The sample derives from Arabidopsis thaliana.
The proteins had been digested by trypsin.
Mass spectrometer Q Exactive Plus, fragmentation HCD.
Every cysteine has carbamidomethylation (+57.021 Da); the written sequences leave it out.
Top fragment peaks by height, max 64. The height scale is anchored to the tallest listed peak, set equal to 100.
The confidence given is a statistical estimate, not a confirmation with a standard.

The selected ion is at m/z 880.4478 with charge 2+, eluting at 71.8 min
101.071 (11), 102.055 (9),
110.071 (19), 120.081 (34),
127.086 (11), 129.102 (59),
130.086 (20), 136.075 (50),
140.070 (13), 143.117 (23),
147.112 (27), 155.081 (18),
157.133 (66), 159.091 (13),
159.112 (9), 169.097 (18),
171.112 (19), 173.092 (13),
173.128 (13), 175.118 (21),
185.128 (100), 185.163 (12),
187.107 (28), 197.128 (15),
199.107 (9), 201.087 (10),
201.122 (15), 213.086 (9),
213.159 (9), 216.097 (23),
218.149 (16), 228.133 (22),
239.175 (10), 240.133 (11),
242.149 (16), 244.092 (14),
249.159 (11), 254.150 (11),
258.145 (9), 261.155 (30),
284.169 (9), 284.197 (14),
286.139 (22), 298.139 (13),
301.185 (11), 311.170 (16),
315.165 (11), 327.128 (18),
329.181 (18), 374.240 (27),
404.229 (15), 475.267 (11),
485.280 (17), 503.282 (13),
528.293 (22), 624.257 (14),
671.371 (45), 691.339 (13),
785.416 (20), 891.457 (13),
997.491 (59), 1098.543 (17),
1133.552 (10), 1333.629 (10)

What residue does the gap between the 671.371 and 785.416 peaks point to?
The distance between the peaks is 114.045, which fits the residue mass of asparagine (N), 114.043.

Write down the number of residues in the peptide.
It has 18 residues.

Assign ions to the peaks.
147.112 is y1 +K, 261.155 is y3 +GG, 374.240 is y4 +L, 503.282 is y5 +E, 671.371 is y7 +PA, 785.416 is y8 +N, 997.491 is y10 +PD, 1098.543 is y11 +T, 185.128 is b2 +AL, 284.197 is b3 +V, 129.102 is y1-H2O, 130.086 is y1-NH3, 187.107 is y2-NH3, 157.133 is a2, 143.117 is int(LG-CO), 169.097 is int(PA), 171.112 is int(LG), 173.092 is int(AE-CO), 185.163 is int(LV-CO), 199.107 is int(TP), 201.087 is int(AE), 213.086 is int(PD), 213.159 is int(LV), 228.133 is int(LGG), 298.139 is int(PAE), 327.128 is int(PDN), 624.257 is int(PDNPAE), 102.055 is imm E, 120.081 is imm F

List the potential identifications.
ALVSSGFTPDNPAELGGK
Conf.: 0.99

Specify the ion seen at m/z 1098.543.
At m/z 1098.543 the ion is y11, which denotes the last 11 residues (TPDNPAELGGK), charge 1+.

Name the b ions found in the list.
b2 and b3.